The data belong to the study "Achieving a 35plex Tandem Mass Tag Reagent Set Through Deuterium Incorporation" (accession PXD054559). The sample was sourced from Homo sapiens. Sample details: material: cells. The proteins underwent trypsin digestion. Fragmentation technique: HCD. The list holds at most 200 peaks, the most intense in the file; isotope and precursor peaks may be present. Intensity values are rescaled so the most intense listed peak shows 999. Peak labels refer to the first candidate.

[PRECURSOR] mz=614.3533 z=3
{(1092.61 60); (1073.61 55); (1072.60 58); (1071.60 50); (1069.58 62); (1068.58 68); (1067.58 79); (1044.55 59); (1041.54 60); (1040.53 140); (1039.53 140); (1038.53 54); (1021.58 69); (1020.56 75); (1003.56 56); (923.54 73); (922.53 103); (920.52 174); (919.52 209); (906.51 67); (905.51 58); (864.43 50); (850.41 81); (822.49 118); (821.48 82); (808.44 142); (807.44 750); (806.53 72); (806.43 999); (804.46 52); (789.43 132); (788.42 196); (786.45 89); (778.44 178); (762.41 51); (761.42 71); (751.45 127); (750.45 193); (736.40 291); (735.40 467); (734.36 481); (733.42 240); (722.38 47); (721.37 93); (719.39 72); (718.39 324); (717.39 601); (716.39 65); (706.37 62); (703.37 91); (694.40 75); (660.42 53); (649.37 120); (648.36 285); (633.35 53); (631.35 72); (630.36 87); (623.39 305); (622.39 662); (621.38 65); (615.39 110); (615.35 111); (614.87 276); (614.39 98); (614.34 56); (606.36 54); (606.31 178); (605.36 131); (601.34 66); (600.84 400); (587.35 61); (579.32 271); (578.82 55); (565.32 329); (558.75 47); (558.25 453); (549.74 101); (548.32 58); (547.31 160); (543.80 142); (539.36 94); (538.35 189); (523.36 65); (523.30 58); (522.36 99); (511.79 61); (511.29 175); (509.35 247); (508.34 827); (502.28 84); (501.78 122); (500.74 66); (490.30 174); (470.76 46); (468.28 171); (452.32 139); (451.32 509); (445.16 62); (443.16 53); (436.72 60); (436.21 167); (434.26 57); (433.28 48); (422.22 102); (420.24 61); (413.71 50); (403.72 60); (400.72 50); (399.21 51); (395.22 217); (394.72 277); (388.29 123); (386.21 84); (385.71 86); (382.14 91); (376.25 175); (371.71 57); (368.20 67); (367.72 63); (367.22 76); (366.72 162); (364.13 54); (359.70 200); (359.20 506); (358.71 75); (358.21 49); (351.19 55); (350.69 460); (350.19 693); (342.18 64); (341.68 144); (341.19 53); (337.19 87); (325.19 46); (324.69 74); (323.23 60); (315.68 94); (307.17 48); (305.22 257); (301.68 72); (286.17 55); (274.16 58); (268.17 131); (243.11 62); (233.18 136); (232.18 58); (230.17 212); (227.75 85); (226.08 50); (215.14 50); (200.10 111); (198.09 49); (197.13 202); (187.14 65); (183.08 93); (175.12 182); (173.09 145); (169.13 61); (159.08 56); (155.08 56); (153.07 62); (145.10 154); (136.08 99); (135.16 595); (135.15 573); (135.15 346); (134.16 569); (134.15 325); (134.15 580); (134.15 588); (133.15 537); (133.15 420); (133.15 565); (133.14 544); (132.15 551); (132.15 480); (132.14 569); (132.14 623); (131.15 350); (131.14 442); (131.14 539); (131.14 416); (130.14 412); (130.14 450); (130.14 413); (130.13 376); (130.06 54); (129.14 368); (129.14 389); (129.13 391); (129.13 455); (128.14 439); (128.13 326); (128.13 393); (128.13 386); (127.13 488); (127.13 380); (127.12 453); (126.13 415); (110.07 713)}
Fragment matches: y1+ +K[+304.2071] (451.32), y2+ +G (508.34), y3+ +N (622.39), y4+ +Q (750.45), y5+ +A (821.48), y6+ +T (922.53), b1+ +[+304.2071]-A (376.25), b2+ +N (490.30), b3+ +G (547.31), b4+ +T (648.36), b5+ +S (735.40), b6+ +A (806.43), b7+ +L (919.52), b8+ +T (1020.56), y3-NH3+ (605.36), y4-NH3+ (733.42), y5-NH3+ (804.46), y6-NH3+ (905.51), b4-H2O+ (630.36), b5-H2O+ (717.39), b6-H2O+ (788.42), a6+ (778.44), ALT-H2O internal (268.17), ALT internal (286.17), whole tag (305.22), reporter ion (126.13), reporter ion (127.12), reporter ion (127.13), reporter ion (127.13), reporter ion (128.13), reporter ion (128.13), reporter ion (128.13), reporter ion (128.14), reporter ion (129.13), reporter ion (129.13), reporter ion (129.14), reporter ion (129.14), reporter ion (130.13), reporter ion (130.14), reporter ion (130.14), reporter ion (130.14), reporter ion (131.14), reporter ion (131.14), reporter ion (131.14), reporter ion (131.15), reporter ion (132.14), reporter ion (132.14), reporter ion (132.15), reporter ion (132.15), reporter ion (133.14), reporter ion (133.15), reporter ion (133.15), reporter ion (133.15), reporter ion (134.15), reporter ion (134.15), reporter ion (134.15), reporter ion (134.16), reporter ion (135.15), reporter ion (135.15), reporter ion (135.16), y1+ isotope (452.32), y2+ isotope (509.35), b3+ isotope (548.32), y3+ isotope (623.39), b4-H2O+ isotope (631.35), b4+ isotope (649.37), b5-H2O+ isotope (718.39), b5-H2O+ 2nd isotope (719.39), b5+ isotope (736.40), y4+ isotope (751.45), b6-H2O+ isotope (789.43), b6+ isotope (807.44), b6+ 2nd isotope (808.44), y6-NH3+ isotope (906.51), b7+ isotope (920.52), y6+ isotope (923.54)
Rank 1: [+304.2071]-ANGTSALTAQNGK[+304.2071]
Chance of being right: 99%
Elemental formula: C65[13C]14H135N19[15N]4O26
Precursor error: +4.4 ppm
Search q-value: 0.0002
Protein match: Nucleolar and coiled-body phosphoprotein 1 (NOLC1, Q14978)
Residues: 546-558
Protein's organism: Homo sapiens
Order taken from the database: none